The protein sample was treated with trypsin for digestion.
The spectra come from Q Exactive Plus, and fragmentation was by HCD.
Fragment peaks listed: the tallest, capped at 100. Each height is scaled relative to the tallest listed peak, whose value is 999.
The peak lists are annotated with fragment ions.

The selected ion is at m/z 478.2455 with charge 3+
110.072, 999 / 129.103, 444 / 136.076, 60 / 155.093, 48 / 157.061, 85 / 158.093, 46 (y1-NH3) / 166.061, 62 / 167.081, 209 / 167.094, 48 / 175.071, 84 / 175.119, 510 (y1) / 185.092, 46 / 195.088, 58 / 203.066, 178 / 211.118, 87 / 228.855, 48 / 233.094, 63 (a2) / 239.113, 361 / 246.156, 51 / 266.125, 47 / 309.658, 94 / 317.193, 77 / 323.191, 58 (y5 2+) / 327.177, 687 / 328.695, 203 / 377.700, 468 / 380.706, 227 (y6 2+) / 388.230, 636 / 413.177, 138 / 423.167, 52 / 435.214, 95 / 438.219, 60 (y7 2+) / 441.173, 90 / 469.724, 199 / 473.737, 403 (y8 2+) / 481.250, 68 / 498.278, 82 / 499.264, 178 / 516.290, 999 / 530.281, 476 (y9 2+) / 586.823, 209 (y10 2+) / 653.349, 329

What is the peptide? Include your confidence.
EMILADDEKGRR
Probability: 0.99

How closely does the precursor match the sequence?
The m/z should be 478.2453 in theory, so the error is +0.5 ppm.

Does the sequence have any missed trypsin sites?
The peptide has 2, after K9 and R11.

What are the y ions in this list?
y1, y5, y6, y7, y8, y9 and y10.